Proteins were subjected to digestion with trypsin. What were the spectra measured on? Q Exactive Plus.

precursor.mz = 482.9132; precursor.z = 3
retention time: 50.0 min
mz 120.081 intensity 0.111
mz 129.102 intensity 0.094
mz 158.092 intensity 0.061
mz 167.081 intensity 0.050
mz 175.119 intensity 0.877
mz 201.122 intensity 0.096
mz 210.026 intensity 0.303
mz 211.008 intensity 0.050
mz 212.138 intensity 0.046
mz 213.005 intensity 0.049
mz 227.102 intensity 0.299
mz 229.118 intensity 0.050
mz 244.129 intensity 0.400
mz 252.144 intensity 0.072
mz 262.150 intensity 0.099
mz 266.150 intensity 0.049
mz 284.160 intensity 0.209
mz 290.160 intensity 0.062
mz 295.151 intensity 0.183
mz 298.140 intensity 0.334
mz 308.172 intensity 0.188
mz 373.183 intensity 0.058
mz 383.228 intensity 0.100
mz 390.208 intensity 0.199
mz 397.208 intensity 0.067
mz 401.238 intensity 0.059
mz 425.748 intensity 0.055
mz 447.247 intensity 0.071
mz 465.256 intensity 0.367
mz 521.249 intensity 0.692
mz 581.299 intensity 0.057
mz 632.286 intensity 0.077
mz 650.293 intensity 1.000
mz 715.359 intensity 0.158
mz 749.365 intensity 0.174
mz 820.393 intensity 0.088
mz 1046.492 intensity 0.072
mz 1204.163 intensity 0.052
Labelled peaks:
  175.119 y_1
  262.150 y_2
  390.208 y_3
  521.249 y_4
  650.293 y_5
  820.393 y_7
  1046.492 y_9
  201.122 b_2
  401.238 b_4
  158.092 y_1-17
  373.183 y_3-17
  632.286 y_5-18
  284.160 b_3-18
  383.228 b_4-18
  227.102 int PE
  397.208 int PEGI
Candidates:
  ISTVPEGIEMQSR (99%)
Mass error: -0.5 ppm; Intensity explained: 58%; Bond coverage: 8 of 12; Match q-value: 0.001; Residues whose order the peaks leave open: I1-S2, T3-V4, P5-E6, G7-I8